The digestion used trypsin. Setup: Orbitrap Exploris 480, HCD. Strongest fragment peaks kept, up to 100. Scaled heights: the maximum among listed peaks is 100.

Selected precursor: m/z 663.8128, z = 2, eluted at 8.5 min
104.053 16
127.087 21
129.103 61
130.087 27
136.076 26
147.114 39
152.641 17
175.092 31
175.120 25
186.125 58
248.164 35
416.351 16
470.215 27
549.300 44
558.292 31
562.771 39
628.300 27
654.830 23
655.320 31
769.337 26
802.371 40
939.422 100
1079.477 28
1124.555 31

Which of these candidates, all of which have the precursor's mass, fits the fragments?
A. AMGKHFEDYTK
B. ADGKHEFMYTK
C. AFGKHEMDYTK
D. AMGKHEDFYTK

The answer is D. Match counts for b and y ions: 9 for A, 4 for B, 4 for C and 11 for D.

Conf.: 0.99
Peak assignments:
939.42: y7
129.10: y1-H2O
186.13: int. GK
802.37: y6
562.77: y9²⁺
147.11: y1
248.16: y2
175.09: a2
558.29: y4
1124.56: y9
655.32: y5-H2O
1079.48: b9
130.09: y1-NH3
470.22: y7²⁺
628.30: y10²⁺
769.34: b7
136.08: imm Y
104.05: imm M